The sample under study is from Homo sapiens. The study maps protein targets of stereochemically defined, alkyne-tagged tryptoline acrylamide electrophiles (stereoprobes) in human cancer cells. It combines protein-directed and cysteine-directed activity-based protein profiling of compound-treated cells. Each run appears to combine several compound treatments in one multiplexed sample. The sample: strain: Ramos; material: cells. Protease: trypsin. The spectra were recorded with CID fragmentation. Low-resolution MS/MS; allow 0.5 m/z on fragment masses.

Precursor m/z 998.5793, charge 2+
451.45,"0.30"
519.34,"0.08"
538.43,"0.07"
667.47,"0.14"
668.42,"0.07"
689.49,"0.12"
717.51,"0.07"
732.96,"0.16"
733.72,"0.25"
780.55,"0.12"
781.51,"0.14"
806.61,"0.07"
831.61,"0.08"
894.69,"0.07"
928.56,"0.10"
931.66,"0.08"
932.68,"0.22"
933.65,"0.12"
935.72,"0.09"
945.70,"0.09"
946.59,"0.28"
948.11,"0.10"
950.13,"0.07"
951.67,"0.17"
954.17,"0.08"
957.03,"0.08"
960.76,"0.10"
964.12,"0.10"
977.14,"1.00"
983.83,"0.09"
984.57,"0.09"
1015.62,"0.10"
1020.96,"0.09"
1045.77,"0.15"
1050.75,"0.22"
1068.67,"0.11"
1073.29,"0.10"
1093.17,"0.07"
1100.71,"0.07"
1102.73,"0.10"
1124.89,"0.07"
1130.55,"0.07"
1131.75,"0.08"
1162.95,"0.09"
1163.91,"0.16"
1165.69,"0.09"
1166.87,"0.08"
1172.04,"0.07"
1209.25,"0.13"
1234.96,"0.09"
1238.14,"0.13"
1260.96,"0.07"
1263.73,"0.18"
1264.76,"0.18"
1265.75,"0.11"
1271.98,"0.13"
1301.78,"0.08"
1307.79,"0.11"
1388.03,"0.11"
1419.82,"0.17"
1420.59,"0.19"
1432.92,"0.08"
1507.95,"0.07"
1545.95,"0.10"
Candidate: (+304.21)-ALAEAADVGAQMIK(+304.21)
Chance of being right: 0.99
Modifications: a TMTpro tag on the N-terminus and a TMTpro tag on K14 | Calculated monoisotopic mass: 1995.1320 Da | Mass error: +6.0 ppm | Protein match: Speckle targeted PIP5K1A-regulated poly(A) polymerase (TUT1, Q9H6E5) | Protein positions: 152-165 | Measured neutral mass: 1995.144 Da | Residues the ladder does not order: A1-L2, A3-E4, A10-Q11
What each peak is:
- 451.45: y1+
- 689.49: b4+
- 806.61: y4-NH3+
- 831.61: b6+
- 894.69: y5+
- 928.56: b7-H2O+
- 946.59: b7+
- 951.67: y6+
- 1045.77: b8+
- 1050.75: y7+
- 1102.73: b9+
- 1165.69: y8+
- 1166.87: y8+ M+1
- 1301.78: b11+
- 1307.79: y10+
- 1419.82: y11-NH3+
- 1432.92: b12+
- 1507.95: y12+
- 1545.95: b13+